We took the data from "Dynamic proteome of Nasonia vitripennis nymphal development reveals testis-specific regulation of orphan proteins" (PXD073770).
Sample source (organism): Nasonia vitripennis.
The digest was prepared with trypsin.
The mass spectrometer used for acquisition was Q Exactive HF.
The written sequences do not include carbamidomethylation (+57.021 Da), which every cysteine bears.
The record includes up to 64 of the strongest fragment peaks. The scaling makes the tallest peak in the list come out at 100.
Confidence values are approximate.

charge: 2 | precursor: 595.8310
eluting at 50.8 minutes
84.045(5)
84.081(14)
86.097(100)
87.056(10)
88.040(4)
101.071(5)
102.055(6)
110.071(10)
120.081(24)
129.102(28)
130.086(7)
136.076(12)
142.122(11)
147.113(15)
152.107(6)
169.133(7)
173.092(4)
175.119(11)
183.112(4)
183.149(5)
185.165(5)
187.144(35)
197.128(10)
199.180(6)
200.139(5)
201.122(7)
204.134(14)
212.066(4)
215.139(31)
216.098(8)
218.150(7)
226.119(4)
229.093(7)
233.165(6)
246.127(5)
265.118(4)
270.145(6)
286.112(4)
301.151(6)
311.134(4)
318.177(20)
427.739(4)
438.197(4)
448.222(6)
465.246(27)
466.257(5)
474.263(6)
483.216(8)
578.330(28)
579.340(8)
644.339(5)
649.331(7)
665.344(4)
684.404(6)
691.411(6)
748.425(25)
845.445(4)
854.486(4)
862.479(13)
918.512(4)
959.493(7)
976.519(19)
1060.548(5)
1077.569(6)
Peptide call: LTNNGLLFNGK
Reliability: high, 99%
Could also be: none found
PTMs: none
Formula: C53H87N15O16
Calculated monoisotopic mass: 1189.6455 Da
Precursor mass error: +1.6 ppm
Matched intensity: 66%
Bonds covered: 9 of 10
Annotation: 84.081 = imm K-NH3, 86.097 = imm L/I, 87.056 = imm N, 120.081 = imm F, 129.102 = y1-H2O, 130.086 = y1-NH3, 147.113 = y1, 187.144 = a2, 197.128 = b2-H2O, 204.134 = y2, 215.139 = b2, 216.098 = int TN, 229.093 = int NN, 286.112 = int NNG, 301.151 = y3-NH3, 318.177 = y3, 448.222 = y4-NH3, 465.246 = y4, 483.216 = b5-NH3, 578.330 = y5, 691.411 = y6, 845.445 = y8-NH3, 862.479 = y8, 959.493 = y9-NH3, 976.519 = y9, 1060.548 = y10-NH3, 1077.569 = y10